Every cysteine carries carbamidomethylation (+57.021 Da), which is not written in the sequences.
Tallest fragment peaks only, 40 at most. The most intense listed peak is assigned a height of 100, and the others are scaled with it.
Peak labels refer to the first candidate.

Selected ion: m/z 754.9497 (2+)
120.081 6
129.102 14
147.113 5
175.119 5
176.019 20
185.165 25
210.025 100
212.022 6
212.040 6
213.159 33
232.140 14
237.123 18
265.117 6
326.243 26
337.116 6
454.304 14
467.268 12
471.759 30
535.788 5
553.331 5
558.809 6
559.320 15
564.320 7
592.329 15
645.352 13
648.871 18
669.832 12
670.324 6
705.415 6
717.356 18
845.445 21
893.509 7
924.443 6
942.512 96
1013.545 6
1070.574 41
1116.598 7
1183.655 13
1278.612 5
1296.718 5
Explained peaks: [(175.119, "y(1)"), (185.165, "a(2)"), (213.159, "b(2)"), (326.243, "b(3)"), (471.759, "y(10)^2+"), (535.788, "y(12)^2+"), (592.329, "y(13)^2+"), (648.871, "y(14)^2+"), (705.415, "y(15)^2+"), (942.512, "y(10)"), (1013.545, "y(11)"), (1070.574, "y(12)"), (1183.655, "y(13)")]
Candidate: VILLGAPGAGKGTQAR [99%]
Mods: none
Formula: C66H117N21O19
Monoisotopic mass: 1507.8835 Da
Share of listed intensity explained: 47%
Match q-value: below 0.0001
Protein: Adenylate kinase (adk, Q9HXV4)
Location: 3-18
Protein's organism: Pseudomonas aeruginosa
Probable second peptide in the scan: TYETGIKGELADGR, 2+, precursor 755.38. Ions: y(2) 232.140, b(2) 265.117, y(7) 717.356, y(8) 845.445, y(11) 1116.598, b(12) 1278.612

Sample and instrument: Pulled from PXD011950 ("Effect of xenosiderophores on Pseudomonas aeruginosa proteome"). Species of origin: Pseudomonas aeruginosa PAO1. Sample conditions: strain: PAO1; material: cell lysate; medium: iron-starvation medium. Cleavage enzyme: trypsin. The spectra were recorded on Q Exactive.